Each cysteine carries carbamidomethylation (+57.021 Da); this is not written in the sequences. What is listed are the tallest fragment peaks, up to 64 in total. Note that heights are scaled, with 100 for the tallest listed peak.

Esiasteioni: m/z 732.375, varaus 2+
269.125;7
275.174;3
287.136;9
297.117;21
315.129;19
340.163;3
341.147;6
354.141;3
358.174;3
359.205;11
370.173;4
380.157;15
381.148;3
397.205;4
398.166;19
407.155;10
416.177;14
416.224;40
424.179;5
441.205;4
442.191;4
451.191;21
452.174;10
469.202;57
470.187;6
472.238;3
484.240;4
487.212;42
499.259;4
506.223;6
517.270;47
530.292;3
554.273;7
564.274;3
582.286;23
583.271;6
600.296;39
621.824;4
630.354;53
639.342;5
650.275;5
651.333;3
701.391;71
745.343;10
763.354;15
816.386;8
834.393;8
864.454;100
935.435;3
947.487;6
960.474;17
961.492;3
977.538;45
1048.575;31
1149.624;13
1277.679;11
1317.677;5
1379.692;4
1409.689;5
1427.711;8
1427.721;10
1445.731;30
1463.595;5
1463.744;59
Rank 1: EGQTAIYALTGPSR
Match probability: 0.99
Modified residues: none | Calculated mass: 1462.7416 Da | Bonds covered: 10 of 13 | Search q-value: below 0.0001 | Protein: Chaperone protein HtpG (htpG, B2UP42) | Position in protein: 411-424 | Neutral mass: 1462.735 Da | Residues the ladder does not order: E1-G2, P12-R14
Fragment annotation:
287.136 → a3
297.117 → b3-H2O
315.129 → b3
359.205 → y3
398.166 → b4-H2O
416.177 → b4
416.224 → y4
469.202 → b5-H2O
470.187 → b5-NH3
487.212 → b5
499.259 → y5-H2O
517.270 → y5
582.286 → b6-H2O
583.271 → b6-NH3
600.296 → b6
630.354 → y6
639.342 → y12++
701.391 → y7
745.343 → b7-H2O
763.354 → b7
816.386 → b8-H2O
834.393 → b8
864.454 → y8
947.487 → b9
977.538 → y9
1048.575 → y10
1149.624 → y11
1277.679 → y12
1317.677 → y13-NH3
1463.744 → p
Probable second peptide in the scan: DYQVPEGFPGATGK, charge 2, m/z 733.35; its peaks: b3 407.155, b4 506.223, y6 530.292, y10 960.474

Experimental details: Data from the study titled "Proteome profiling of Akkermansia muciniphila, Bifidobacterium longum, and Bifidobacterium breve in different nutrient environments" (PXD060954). The analysed material came from Akkermansia muciniphila ATCC BAA-835. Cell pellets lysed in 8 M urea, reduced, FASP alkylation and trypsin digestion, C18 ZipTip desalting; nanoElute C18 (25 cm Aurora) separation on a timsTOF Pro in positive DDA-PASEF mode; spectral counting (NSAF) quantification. Sample details: strain: ATCC BAA-835; treatment: monoculture; medium: BHI base medium; material: cell pellet; time: 24 h. Proteolytic enzyme: trypsin. The instrument was timsTOF Pro.